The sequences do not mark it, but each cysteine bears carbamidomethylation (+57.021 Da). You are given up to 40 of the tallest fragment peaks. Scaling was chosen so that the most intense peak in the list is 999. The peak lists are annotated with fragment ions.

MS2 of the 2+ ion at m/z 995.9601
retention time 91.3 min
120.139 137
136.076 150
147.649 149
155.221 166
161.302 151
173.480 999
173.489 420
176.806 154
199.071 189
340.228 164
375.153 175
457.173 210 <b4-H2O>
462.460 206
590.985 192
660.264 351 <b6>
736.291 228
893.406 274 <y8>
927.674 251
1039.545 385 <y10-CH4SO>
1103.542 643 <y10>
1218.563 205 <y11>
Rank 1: [-17.0265]-QFSEQGLDPIDGAM[+15.9949]NIEK
Confidence: 0.60
Alternatives: none of these (prob. 0.40)
Observed mass: 1989.906 Da

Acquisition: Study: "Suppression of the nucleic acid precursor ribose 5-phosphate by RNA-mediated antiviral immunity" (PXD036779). Sample species: Homo sapiens. Sample conditions: strain: HEK293 (PKR suppressed); material: cells; time: 48 h after transfection; extract: GFP-Trap pull-down, tryptic digest. Protease used: trypsin. The instrument used was Orbitrap Fusion.